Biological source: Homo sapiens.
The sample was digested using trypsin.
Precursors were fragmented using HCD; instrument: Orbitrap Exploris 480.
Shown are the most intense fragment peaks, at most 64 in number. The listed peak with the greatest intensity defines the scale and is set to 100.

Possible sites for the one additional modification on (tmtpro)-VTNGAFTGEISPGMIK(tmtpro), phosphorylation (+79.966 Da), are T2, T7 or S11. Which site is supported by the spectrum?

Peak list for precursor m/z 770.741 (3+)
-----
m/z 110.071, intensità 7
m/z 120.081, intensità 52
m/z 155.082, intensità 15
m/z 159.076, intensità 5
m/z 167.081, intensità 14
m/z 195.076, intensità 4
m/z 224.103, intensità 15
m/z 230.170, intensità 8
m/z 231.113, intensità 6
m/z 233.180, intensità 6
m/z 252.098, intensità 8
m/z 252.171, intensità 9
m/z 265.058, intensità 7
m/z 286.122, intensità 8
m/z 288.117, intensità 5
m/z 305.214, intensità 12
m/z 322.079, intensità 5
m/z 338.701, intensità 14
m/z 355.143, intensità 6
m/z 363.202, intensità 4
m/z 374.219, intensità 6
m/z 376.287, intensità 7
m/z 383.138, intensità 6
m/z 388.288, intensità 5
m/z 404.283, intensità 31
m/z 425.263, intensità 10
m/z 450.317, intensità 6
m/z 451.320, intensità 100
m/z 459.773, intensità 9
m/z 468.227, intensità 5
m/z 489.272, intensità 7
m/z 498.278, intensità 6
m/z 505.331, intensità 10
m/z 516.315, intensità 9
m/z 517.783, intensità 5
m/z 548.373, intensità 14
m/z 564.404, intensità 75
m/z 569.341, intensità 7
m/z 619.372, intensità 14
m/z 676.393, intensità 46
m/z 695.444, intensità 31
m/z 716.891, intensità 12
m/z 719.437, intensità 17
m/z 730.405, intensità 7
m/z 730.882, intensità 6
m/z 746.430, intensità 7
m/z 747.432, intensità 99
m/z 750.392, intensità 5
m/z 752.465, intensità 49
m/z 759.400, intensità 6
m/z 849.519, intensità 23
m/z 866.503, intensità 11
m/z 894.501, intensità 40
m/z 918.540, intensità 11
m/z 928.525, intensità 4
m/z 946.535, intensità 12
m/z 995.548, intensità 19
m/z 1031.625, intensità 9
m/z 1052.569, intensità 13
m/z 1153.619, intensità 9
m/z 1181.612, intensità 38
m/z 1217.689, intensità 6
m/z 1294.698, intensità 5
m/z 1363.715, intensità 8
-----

The answer is S11, corresponding to (tmtpro)-VTNGAFTGEIS(ph)PGMIK(tmtpro). When tested against b7 at 995.548, b8 at 1052.569 and b9 at 1181.612, the placement at S11 holds and the placement at T7 does not. The modification must be on S11, not on T2, to fit b4 at 676.393, b5 at 747.432 and b6 at 894.501.

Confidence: confident
What each peak is:
451.320: y1
747.432: b5
564.404: y2
120.081: Imm-F
752.465: y4
676.393: b4
894.501: b6
1181.612: b9
695.444: y3
404.283: b1
849.519: y5
995.548: b7
719.437: a5
155.082: internal PG
619.372: b3
1052.569: b8
305.214: whole tag
866.503: a6
918.540: y6-H3PO4
505.331: b2
425.263: y5^2+
1031.625: y7-H3PO4
459.773: y6-H3PO4^2+
516.315: y7-H3PO4^2+
1153.619: a9
286.122: internal PGM
1363.715: b11-H3PO4
376.287: a1
730.405: b5-NH3
265.058: internal S(ph)P
1217.689: y9-H3PO4
322.079: internal S(ph)PG
159.076: internal TG
288.117: internal TGE
1294.698: b10